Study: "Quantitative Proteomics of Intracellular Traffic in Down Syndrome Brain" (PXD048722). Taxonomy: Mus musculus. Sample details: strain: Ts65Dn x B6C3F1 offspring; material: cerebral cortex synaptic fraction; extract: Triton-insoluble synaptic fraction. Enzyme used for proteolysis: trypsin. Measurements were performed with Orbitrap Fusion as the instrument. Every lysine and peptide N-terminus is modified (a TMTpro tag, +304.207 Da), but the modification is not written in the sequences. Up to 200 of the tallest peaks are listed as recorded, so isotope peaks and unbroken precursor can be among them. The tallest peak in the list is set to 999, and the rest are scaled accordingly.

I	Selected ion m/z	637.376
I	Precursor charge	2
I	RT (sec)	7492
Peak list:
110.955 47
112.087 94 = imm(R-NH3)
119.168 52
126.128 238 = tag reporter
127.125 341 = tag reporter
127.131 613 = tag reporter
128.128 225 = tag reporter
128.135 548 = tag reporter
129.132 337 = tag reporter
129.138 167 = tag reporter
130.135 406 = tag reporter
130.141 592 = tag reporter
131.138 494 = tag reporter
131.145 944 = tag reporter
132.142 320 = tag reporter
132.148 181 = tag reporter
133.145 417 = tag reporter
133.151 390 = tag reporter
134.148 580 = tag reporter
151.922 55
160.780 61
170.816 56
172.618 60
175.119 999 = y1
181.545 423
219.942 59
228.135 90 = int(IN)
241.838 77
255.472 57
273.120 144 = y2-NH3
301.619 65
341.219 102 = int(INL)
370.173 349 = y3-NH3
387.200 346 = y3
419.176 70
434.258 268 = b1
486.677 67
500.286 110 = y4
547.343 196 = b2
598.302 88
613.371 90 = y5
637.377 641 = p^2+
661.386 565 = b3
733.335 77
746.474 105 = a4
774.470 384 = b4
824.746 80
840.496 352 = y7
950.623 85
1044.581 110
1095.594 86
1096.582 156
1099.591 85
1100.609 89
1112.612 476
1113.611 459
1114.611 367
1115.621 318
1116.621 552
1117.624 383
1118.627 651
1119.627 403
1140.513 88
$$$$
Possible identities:
1) EINLLPDR - confident, 99%
Molecular formula: C50[13C]7H97N13[15N]2O17; Intensity explained: 67%; Protein match: [Pyruvate dehydrogenase (acetyl-transferring)] kinase isozyme 2, mitochondrial (Pdk2, Q9JK42); Precursor neutral mass: 1272.737 Da; Residues whose order the peaks leave open: P6-D7